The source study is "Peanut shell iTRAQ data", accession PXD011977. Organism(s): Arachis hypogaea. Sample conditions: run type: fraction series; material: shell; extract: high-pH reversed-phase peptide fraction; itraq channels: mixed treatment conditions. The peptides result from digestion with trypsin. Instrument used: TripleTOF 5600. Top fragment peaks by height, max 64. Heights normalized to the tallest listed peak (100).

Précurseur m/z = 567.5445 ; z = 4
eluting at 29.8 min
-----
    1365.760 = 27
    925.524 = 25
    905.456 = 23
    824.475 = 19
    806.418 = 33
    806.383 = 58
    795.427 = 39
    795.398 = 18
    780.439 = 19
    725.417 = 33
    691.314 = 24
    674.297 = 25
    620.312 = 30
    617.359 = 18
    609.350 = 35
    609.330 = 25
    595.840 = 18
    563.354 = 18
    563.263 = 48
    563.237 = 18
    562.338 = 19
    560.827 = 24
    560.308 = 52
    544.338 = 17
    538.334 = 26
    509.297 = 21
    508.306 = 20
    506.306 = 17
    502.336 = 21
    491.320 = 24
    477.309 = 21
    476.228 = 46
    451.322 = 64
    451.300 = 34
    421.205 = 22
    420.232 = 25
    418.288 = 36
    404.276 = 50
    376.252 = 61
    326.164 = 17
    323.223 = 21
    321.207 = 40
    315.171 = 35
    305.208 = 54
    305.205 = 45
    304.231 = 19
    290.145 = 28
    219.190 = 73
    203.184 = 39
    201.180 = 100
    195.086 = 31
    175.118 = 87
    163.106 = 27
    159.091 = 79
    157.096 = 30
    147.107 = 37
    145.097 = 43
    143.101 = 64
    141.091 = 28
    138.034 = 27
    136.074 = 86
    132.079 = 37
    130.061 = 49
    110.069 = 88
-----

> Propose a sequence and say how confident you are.
[iTRAQ8plex]-VSAYVTHGVFPNQSWDR
Confidence in the match: secure

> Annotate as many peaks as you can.
175.118,y1
290.145,y2
476.228,y3
563.263,y4
691.314,y5
404.276,b1
491.320,b2
725.417,b4
824.475,b5
925.524,b6
560.308,b8²⁺
1365.760,b10
674.297,y5-NH3
544.338,b3-H2O
421.205,int SAYV
110.069,imm. H
136.074,imm. Y
159.091,imm. W

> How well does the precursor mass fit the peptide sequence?
Error +2.3 ppm vs. calculated m/z 567.5432.

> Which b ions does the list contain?
b1, b2, b4, b5, b6, b8 and b10.